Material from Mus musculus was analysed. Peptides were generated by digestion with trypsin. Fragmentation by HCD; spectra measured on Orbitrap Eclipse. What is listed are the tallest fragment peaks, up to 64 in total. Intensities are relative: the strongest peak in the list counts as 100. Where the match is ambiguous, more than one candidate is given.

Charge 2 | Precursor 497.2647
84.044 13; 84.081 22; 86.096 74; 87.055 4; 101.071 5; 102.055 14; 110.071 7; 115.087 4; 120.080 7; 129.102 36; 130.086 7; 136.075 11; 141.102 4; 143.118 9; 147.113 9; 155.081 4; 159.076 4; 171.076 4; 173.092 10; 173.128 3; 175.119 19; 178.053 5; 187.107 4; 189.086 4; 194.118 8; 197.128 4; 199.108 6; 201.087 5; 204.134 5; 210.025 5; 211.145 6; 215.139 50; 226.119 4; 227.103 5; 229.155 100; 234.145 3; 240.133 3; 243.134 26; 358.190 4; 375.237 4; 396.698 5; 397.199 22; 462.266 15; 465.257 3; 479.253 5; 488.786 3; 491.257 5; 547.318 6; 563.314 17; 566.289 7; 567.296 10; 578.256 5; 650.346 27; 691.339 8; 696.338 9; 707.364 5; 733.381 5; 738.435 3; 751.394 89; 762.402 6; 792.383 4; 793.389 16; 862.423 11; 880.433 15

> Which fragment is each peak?
175.119 (y1+), 375.237 (y3+), 462.266 (y4+), 563.314 (y5+), 650.346 (y6+), 751.394 (y7+), 880.433 (y8+), 243.134 (b2+), 733.381 (y7-H2O+), 862.423 (y8-H2O+), 215.139 (a2+), 171.076 (internal TS-H2O), 189.086 (internal TS), 84.044 (immonium E-H2O), 86.096 (immonium L/I), 102.055 (immonium E)

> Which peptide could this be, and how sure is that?
LETSTSSLR, almost certain, 99%

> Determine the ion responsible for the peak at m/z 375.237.
m/z 375.237 represents y3+, namely the last 3 residues (SLR), charge 1+.

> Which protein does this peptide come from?
Aftiphilin (Aftph, Q80WT5), residues 855 to 863.